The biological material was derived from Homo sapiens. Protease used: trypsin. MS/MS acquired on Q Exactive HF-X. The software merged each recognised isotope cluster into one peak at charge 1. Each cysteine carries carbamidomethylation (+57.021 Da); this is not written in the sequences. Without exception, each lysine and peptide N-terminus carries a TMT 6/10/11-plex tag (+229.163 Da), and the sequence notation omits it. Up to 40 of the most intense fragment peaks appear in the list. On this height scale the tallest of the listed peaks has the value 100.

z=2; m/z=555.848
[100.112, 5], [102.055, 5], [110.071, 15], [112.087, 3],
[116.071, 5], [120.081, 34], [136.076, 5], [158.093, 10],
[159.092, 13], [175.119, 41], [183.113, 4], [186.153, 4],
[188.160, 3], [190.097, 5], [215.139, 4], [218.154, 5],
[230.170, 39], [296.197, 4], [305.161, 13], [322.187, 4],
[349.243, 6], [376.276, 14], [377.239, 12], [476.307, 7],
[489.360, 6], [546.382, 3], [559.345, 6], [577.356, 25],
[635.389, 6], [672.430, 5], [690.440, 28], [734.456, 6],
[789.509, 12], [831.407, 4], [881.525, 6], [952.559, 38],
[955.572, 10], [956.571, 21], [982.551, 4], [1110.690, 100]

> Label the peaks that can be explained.
- 175.119: y1
- 322.187: y2
- 635.389: y5
- 734.456: y6
- 377.239: b1
- 476.307: b2
- 577.356: b3
- 690.440: b4
- 789.509: b5
- 158.093: y1-NH3
- 305.161: y2-NH3
- 559.345: b3-H2O
- 672.430: b4-H2O
- 349.243: a1
- 1110.690: p
- 112.087: imm. R-NH3
- 120.081: imm. F
- 230.170: whole tag

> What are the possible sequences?
FVTLVFR
Assignment confidence: 0.98

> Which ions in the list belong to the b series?
b1, b2, b3, b4 and b5.